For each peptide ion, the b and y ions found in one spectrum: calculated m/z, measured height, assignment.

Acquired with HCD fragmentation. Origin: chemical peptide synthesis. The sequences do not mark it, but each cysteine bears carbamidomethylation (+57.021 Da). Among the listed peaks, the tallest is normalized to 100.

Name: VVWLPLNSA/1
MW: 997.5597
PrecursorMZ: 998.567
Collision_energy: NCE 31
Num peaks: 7
199.144 11 b2
291.130 18 y3
385.223 55 b3
498.307 13 b4
501.267 100 y5
595.360 6 b5
614.351 14 y6

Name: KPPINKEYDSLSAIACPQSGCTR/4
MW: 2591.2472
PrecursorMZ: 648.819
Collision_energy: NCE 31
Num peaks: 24
175.119 7 y1
226.155 8 b2
276.167 2 y2
403.185 57 y7²⁺
436.197 3 y3
436.292 3 b4
483.200 7 y8²⁺
493.219 18 y4
543.285 3 b9²⁺
550.335 4 b5
580.251 60 y5
586.801 3 b10²⁺
643.343 7 b11²⁺
686.859 7 b12²⁺
722.378 51 b13²⁺
778.920 19 b14²⁺
805.362 100 y7
814.438 11 b15²⁺
894.453 4 b16²⁺
965.393 7 y8
970.536 3 b8
1036.430 5 y9
1085.563 4 b9
1172.595 2 b10

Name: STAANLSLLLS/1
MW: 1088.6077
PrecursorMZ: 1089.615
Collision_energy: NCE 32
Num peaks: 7
260.124 16 b3
331.161 34 b4
445.204 42 b5
558.288 100 b6
645.320 50 b7
758.404 59 b8
871.488 47 b9